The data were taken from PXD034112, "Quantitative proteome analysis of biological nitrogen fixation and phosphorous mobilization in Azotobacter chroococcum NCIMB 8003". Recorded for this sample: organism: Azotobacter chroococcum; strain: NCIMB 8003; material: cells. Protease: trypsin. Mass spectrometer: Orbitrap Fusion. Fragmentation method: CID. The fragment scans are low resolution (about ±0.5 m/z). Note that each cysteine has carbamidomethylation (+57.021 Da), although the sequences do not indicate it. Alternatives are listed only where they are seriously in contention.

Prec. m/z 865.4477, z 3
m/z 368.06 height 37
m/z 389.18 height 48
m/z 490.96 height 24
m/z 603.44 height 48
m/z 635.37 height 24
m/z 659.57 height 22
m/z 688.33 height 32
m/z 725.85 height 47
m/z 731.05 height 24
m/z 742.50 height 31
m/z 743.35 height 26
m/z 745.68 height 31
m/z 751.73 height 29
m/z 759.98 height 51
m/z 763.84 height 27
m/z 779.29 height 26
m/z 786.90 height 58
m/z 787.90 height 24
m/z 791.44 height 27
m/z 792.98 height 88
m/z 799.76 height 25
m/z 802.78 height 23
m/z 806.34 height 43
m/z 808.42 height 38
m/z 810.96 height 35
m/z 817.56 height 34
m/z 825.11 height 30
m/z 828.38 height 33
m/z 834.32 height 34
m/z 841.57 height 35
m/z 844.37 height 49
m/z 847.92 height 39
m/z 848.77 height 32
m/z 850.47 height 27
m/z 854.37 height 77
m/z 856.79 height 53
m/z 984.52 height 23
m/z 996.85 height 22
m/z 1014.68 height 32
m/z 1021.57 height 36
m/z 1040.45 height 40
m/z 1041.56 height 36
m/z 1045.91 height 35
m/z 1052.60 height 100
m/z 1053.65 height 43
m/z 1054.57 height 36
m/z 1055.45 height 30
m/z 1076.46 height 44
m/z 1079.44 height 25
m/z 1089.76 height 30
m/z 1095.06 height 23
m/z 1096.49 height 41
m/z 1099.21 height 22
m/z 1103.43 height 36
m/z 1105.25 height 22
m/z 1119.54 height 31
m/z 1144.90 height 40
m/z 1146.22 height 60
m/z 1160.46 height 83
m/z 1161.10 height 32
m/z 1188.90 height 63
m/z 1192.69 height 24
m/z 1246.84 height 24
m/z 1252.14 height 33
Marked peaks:
- y5, 490.96
- y11, 1076.46
- y17++, 847.92
- y20++, 996.85
- y22++, 1103.43
- y23++, 1160.46
- b4, 389.18
- b15++, 759.98
- b16++, 808.42
- b19+++, 635.37
- b21++, 1052.60
- b23+++, 763.84
- b24++, 1188.90
- b24+++, 792.98
- b6 or y18+++, 603.44
- b22-H2O++ or b22-NH3++, 1079.44
Top hit: FGALVDPSIKYAAGKPGCATVANSAE (tentative); or FGALVDPSLKYAAGKPGCATVANSAE (tentative)